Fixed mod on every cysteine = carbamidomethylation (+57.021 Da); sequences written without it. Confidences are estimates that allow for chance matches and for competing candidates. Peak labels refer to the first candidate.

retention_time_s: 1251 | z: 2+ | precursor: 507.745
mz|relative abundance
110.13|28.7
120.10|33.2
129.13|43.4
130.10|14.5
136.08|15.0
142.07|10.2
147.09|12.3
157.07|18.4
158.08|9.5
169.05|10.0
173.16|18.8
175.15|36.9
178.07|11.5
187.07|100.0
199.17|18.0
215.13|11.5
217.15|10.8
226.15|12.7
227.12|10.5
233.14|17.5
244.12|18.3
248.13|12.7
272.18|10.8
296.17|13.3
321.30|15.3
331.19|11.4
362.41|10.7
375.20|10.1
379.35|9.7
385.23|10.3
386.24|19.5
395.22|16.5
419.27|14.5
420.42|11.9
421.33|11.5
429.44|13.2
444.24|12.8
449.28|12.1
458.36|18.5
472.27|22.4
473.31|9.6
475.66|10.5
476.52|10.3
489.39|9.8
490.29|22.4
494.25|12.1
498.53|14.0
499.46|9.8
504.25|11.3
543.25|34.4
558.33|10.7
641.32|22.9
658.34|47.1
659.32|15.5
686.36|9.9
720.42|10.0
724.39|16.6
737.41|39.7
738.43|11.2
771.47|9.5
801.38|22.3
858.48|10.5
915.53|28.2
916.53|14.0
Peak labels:
y1 +R	175.15
y4 +AHC	543.25
y4^2	272.18
y5 +D	658.34
y6 +L	771.47
y6^2	386.24
y7 +S	858.48
y8 +G	915.53
y8^2	458.36
b2 +VG	157.07
b3 +S	244.12
y5-NH3	641.32
b3-H2O	226.15
a2	129.13
y3 or b5	472.27
imm H	110.13
y5 13C	659.32
y8 13C	916.53
Ranking:
1. VGSLDAHCR - 0.99
Mods: only the fixed ones
Calculated mass: 1013.4713 Da
Intensity explained: 36%
Bond coverage: 6 of 8
Protein: Uncharacterized protein (Tb08.26E13.370, Q57X13)
Protein's organism: Trypanosoma brucei
Measured neutral mass: 1013.475 Da
Order not shown by the fragments: A6-C8

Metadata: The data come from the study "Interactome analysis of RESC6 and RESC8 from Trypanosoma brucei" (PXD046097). The origin of the sample is Trypanosoma brucei. The study asks how the organizer protein RESC14 shapes protein interactions within the RNA editing substrate binding complex in Trypanosoma brucei mitochondria. RESC6 and RESC8 were TurboID-tagged in a RESC14 RNAi background, biotinylated mitochondrial proteins were pulled down with streptavidin, and the parental 29-13 cells served as the negative control. The protein sample was treated with trypsin for digestion. Run on Orbitrap Fusion Lumos, fragmented with HCD. Fragments were measured at unit resolution, so match them within 0.5 m/z.